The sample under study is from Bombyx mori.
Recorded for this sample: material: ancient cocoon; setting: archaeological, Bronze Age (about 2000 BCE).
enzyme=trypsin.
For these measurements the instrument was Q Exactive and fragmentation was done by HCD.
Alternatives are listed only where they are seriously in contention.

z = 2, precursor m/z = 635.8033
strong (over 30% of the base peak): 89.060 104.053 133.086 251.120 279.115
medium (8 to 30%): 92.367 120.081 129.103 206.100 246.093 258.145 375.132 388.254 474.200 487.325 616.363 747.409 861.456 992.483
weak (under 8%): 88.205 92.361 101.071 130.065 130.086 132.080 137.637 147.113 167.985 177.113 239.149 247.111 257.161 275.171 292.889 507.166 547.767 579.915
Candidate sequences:
1. MFMNMEVLQK [secure, 99%]
Chemical formula: C55H91N13O15S3
Monoisotopic mass: 1269.5920 Da
Mass error: +0.1 ppm
Bond coverage: 8 of 9
Observed mass: 1269.592 Da
Order taken from the database: M1-F2
Explained peaks:
ion	m/z
y1 +K	147.113
y2 +Q	275.171
y3 +L	388.254
y4 +V	487.325
y5 +E	616.363
y6 +M	747.409
y7 +N	861.456
y8 +M	992.483
b2 +MF	279.115
y1-H2O	129.103
y1-NH3	130.086
y2-H2O	257.161
y2-NH3	258.145
b4-NH3	507.166
a2	251.120
int. MN	246.093
int. NME	375.132
int. NMEV	474.200
Imm-Q	101.071
Imm-M	104.053
Imm-F	120.081